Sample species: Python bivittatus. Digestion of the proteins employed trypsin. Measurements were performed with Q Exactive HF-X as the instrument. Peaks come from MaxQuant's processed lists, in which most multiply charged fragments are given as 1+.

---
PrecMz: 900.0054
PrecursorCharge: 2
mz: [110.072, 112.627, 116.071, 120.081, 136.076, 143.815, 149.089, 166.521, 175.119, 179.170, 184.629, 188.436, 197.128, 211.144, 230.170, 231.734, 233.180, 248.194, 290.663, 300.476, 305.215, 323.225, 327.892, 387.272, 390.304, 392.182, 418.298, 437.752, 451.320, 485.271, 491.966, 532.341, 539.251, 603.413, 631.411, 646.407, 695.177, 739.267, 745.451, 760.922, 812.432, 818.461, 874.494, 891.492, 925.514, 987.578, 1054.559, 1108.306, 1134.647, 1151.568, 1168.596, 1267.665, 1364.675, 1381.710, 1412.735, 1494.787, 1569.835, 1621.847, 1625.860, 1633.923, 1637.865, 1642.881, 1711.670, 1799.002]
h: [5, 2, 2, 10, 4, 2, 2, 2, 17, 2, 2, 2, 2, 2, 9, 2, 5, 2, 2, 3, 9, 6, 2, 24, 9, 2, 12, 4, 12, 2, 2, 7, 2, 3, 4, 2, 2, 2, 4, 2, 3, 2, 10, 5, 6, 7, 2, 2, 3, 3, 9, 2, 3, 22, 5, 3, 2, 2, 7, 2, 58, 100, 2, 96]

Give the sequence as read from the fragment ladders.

In neutral form, the 2+ precursor at m/z 900.0054 has a mass of 1797.996 Da.

Here is the y series, read from the C-terminus and starting from water plus a proton (19.018):
y1 175.119: +156.101 = R
y3 387.272: +212.153 = possibly L/I + V (order not shown)
y? 812.432: +425.160 = a gap that this step does not resolve
y? 925.514: +113.082 = L/I
y? 1054.559: +129.045 = E
y? 1168.596: +114.037 = N
y? 1267.665: +99.069 = V
y? 1381.710: +114.045 = N
Difference between MH+ and the last y ion: 417.29 = L/I with the terminal +304.21

Take a proton (1.007) as the start and read the b series from the N-terminus:
b1 418.298: +417.291 = L/I with the terminal +304.21
b2 532.341: +114.043 = N
b3 631.411: +99.070 = V
b4 745.451: +114.040 = N
b5 874.494: +129.043 = E
b6 987.578: +113.084 = L/I
b7 1134.647: +147.069 = F
b9 1412.735: +278.088 = possibly D + Y, or M + M(+15.99) (order not shown)
From: last b ion; to: whole peptide (MH+ - H2O); difference: 368.26 = a gap that this step does not resolve

What the steps support is (tmtpro)-LNVNELF[278.088 Da][212.153 Da]R; they leave the rest open. Read L as L or I.

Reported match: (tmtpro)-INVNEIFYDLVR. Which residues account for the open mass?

YD accounts for the 278.088 gap (calc. 278.090).
LV accounts for the 212.153 gap (calc. 212.152).
Total: 1797.995 Da calculated, 1797.996 Da from the precursor.

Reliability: 99%
Peak annotations: immonium F at 120.081 | immonium Y at 136.076 | y1 at 175.119 | tag ion at 305.215 | y3 at 387.272 | a1 at 390.304 | internal YDL at 392.182 | b1 at 418.298 | y4-NH3 at 485.271 | b2 at 532.341 | internal IFYD at 539.251 | a3 at 603.413 | b3 at 631.411 | b4 at 745.451 | y6 at 812.432 | b5 at 874.494 | precursor-NH3(2+) at 891.492 | y7 at 925.514 | b6 at 987.578 | y8 at 1054.559 | b7 at 1134.647 | y9-NH3 at 1151.568 | y9 at 1168.596 | y10 at 1267.665 | y11-NH3 at 1364.675 | y11 at 1381.710 | b9 at 1412.735 | precursor at 1799.002